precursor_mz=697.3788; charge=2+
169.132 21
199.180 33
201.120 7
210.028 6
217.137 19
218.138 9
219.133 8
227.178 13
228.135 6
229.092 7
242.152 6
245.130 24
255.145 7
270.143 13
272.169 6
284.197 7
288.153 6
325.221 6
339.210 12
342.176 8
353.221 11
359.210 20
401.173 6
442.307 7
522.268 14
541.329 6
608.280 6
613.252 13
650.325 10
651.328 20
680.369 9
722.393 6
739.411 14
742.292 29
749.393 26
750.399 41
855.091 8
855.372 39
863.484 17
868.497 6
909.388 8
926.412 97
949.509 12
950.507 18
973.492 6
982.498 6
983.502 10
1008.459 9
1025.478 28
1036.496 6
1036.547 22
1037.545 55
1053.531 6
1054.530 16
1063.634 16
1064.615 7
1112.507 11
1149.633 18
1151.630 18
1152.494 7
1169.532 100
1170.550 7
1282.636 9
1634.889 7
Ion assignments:
272.169 y2 +PR
359.210 y3 +S
522.268 y4 +Y
650.325 y5 +Q
749.393 y6 +V
949.509 y8 +SI
1036.547 y9 +S
1149.633 y10 +I
245.130 b2 +LM
255.145 y2-NH3
342.176 y3-NH3
217.137 a2
Possible peptides:
1. LMISSIVQYSPR (99%)
Elemental formula: C62H104N16O18S
Mass error: -0.3 ppm
Backbone bonds with an ion: 8 of 11
Protein: L-lactate dehydrogenase (LDHAL6B, A0A0K0KW08)
Protein's organism: Sus scrofa
Neutral mass: 1392.743 Da
Residues the ladder does not order: L1-M2, S5-I6, P11-R12

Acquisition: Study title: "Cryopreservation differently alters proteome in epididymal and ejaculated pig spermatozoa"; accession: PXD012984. The sample was prepared from Sus scrofa domesticus. The study compares the proteome of fresh and frozen-thawed boar spermatozoa taken from the cauda epididymis and from the ejaculate of the same boars, which differ in how well they survive freezing. Four sperm sources (fresh and frozen-thawed, epididymal and ejaculated) were quantified by SWATH with three technical replicates each. Recorded for this sample: material: spermatozoa. Proteins were cut into peptides with trypsin. What were the spectra measured on? TripleTOF 5600.